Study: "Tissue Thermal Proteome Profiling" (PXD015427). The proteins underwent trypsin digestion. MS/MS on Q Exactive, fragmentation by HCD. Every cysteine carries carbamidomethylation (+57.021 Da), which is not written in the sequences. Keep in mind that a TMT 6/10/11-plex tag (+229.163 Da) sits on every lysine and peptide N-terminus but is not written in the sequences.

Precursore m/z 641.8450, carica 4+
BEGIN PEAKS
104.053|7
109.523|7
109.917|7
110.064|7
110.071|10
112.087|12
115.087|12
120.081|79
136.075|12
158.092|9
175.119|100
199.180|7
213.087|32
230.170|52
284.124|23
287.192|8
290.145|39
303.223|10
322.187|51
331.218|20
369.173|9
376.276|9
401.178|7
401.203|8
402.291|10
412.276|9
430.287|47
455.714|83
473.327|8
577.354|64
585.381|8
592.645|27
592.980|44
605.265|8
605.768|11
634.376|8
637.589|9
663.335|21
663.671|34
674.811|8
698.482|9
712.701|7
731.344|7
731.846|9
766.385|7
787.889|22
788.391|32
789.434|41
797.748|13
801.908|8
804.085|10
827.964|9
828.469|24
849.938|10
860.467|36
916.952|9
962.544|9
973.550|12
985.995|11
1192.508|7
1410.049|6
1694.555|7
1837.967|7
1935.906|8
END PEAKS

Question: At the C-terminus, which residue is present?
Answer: Arginine [R].

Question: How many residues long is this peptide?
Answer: 20 residues.

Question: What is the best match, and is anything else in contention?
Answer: TVFPDAIIIRPSDMFGREDR (99%)

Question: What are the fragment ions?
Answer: y(1) at 175.119; y(2) at 290.145; y(7)++ at 455.714; y(10)++ at 605.265; y(15)+++ at 592.645; y(17)+++ at 663.335; b(1) at 331.218; b(2) at 430.287; b(3) at 577.354; b(5) at 789.434; b(6) at 860.467; b(7) at 973.550; b(13)++ at 827.964; y(1)-NH3 at 158.092; y(3)-H2O at 401.178; y(10)-NH3 at 1192.508; y(11)-NH3++ at 674.811; y(12)-NH3++ at 731.344; y(13)-NH3++ at 787.889; y(17)-NH3++ at 985.995; b(2)-H2O at 412.276; a(1) at 303.223; a(2) at 402.291; precursor-NH3++++ at 637.589; internal-PD at 213.087; internal-PDA at 284.124; M immonium at 104.053; R-NH3 immonium at 112.087; F immonium at 120.081; tag ion at 230.170; y(15)+++ isotope at 592.980; y(10)++ isotope at 605.768; y(17)+++ isotope at 663.671; y(12)-NH3++ isotope at 731.846; y(13)-NH3++ isotope at 788.391